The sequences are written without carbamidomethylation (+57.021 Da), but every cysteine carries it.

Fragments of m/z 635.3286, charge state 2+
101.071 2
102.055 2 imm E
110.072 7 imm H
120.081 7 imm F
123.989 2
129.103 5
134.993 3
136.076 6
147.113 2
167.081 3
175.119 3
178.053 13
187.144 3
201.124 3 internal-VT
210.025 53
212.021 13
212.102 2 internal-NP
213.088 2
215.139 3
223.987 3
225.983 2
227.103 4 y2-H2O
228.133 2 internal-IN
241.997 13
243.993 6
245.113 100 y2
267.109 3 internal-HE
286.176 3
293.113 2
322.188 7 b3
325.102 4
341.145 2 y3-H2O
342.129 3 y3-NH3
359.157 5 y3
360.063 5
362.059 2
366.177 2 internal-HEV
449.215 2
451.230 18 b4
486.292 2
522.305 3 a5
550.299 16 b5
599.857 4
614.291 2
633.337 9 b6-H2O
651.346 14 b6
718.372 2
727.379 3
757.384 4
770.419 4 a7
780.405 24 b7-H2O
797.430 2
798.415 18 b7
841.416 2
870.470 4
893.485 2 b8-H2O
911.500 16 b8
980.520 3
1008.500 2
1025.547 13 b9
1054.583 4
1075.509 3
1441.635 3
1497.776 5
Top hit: ALHEVTFINPE
Probability correct: 0.99
Precursor mass error: +2.0 ppm; Explained intensity: 59%; Protein match: Survival factor 1 (ACA1_097720, L8GLM9); Protein positions: 352-362

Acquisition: The material is from Acanthamoeba castellanii str. Neff. Experimental condition: strain: Neff; material: purified mature cyst walls. The protein sample was treated with trypsin for digestion.